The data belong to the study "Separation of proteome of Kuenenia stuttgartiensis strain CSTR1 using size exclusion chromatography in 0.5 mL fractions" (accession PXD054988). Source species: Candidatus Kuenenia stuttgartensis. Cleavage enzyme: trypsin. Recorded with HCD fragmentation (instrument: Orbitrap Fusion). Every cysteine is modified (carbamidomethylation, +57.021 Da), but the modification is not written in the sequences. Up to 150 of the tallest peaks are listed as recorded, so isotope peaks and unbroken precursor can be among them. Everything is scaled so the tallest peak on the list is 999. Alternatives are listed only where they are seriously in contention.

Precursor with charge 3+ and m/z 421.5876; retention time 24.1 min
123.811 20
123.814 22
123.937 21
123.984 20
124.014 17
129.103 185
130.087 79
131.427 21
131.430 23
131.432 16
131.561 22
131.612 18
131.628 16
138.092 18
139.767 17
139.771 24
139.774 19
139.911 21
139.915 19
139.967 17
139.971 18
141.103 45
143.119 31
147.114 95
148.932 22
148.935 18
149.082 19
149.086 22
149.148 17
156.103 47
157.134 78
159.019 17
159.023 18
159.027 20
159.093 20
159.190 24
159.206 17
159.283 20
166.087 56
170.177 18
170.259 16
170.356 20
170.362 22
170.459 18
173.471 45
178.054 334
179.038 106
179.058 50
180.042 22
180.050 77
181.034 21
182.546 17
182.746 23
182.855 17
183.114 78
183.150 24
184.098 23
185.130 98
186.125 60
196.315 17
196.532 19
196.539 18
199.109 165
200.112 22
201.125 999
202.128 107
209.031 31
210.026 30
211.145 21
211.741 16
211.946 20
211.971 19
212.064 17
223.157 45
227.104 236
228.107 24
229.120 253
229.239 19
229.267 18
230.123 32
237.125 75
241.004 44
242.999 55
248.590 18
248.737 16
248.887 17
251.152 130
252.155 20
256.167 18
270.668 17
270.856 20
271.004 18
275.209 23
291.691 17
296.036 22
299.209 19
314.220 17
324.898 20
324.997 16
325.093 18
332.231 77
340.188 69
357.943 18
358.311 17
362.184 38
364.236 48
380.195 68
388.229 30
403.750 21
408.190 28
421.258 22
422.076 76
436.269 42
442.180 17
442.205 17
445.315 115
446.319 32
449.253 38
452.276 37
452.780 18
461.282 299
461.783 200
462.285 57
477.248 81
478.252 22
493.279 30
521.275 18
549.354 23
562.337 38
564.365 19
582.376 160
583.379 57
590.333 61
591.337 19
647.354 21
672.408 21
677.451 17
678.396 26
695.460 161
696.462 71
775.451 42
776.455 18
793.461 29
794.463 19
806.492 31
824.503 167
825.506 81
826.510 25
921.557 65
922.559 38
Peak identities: 147.114 y1 +K | 275.209 y2 +K | 332.231 y3 +G | 445.315 y4 +L | 582.376 y5 +H | 291.691 y5(2+) | 695.460 y6 +I | 824.503 y7 +E | 921.557 y8 +P | 461.282 y8(2+) | 229.120 b2 +DL | 129.103 y1-H2O | 130.087 y1-NH3 | 314.220 y3-H2O | 806.492 y7-H2O | 403.750 y7-H2O(2+) | 452.276 y8-H2O(2+) | 201.125 a2 | 183.150 int. LP-CO | 186.125 int. GK | 199.109 int. PE-CO | 211.145 int. LP | 223.157 int. IH-CO | 227.104 int. PE | 251.152 int. IH | 299.209 int. LGK | 340.188 int. LPE | 362.184 int. EIH-H2O | 364.236 int. IHL | 380.195 int. EIH | 421.258 int. IHLG | 436.269 int. HLGK | 477.248 int. PEIH | 493.279 int. EIHL | 590.333 int. PEIHL | 647.354 int. PEIHLG | 200.112 int. PE-CO M+1 | 202.128 a2 M+1 | 228.107 int. PE M+1 | 230.123 b2 M+1 | 252.155 int. IH M+1 | 446.319 y4 M+1 | 452.780 y8-H2O(2+) M+1 | 461.783 y8(2+) M+1 | 462.285 y8(2+) M+2 | 478.252 int. PEIH M+1 | 583.379 y5 M+1 | 591.337 int. PEIHL M+1 | 696.462 y6 M+1 | 825.506 y7 M+1 | 826.510 y7 M+2 | 922.559 y8 M+1
What it could be:
* DLLPEIHLGKK	99%
Mods: none; Theoretical neutral mass: 1261.7394 Da; Precursor mass error: +1.2 ppm; Cleavages seen: 9 of 10; Species: Kuenenia stuttgartiensis